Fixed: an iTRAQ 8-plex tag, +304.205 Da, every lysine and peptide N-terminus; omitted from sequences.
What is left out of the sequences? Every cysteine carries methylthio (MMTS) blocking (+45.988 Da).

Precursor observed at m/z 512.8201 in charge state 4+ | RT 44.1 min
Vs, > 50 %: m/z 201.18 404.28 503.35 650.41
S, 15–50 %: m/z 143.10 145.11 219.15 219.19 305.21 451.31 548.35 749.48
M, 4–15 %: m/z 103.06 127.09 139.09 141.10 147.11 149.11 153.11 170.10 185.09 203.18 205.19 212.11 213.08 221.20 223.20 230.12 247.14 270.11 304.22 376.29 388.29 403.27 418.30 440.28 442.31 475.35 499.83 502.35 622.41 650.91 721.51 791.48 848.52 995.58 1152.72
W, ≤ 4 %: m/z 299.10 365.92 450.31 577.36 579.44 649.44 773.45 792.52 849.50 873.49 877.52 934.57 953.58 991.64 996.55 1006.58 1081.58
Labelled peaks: internal-PD-CO 185.09, internal-PD 213.08, internal-VF-CO 219.15, internal-VF 247.14, internal-GPD 270.11, cleaved tag 305.21, a1 376.29, b1 404.28, y2^2 442.31, y1 451.31, a2 475.35, b2 503.35, y4^2 548.35, a3 622.41, b3 650.41, b4 749.48, y8^2 773.45, b6 953.58, y5 1152.72
First choice: VVFVFGPDKK
Reliability: 99%
Competing matches: none found
Theoretical neutral mass: 2047.2598 Da | Error: -4.2 ppm | Matched intensity: 57% | Bonds covered: 8 of 9 | Source protein: Peroxiredoxin-6 (PRDX6, P30041) | Location: 133-142 | Measured neutral mass: 2047.251 Da

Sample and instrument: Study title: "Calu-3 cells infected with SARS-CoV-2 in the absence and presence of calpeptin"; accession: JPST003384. In terms of species, the sample is from Homo sapiens. Sample conditions: strain: Calu-3; material: cells. Protein cleavage by trypsin. Source instrument: TripleTOF 5600.